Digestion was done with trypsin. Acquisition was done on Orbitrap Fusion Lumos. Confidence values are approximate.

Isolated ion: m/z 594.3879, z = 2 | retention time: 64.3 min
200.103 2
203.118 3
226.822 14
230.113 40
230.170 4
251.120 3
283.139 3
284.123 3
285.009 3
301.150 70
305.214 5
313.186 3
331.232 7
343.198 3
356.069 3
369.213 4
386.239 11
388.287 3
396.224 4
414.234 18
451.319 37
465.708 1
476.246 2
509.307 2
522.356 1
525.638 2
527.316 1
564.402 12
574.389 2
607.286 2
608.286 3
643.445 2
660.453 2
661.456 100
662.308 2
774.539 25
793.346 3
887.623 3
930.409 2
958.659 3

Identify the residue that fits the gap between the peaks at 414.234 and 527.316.
The match is leucine or isoleucine (L/I): gap 113.082, residue mass 113.084.

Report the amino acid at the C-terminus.
Lysine (K)

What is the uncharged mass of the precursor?
1186.761 Da, the result of (m/z minus 1.00728) times 2.

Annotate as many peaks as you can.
{"451.319": "y1 +K[TMTpro]", "564.402": "y2 +L", "661.456": "y3 +P", "774.539": "y4 +L", "887.623": "y5 +I", "958.659": "y6 +A", "230.113": "b2 +TQ", "301.150": "b3 +A", "414.234": "b4 +I", "527.316": "b5 +L", "643.445": "y3-H2O", "283.139": "b3-H2O", "284.123": "b3-NH3", "396.224": "b4-H2O", "509.307": "b5-H2O", "386.239": "a4", "200.103": "int. QA", "313.186": "int. QAI", "305.214": "tag ion"}

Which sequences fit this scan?
TQAILPLK[TMTpro]
Conf.: near certain, 99%
Alternative assignments: n/a

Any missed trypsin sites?
Count: 0.

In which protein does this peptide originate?
DNA gyrase subunit B (gyrB, Q6MRR8), residues 444 to 451.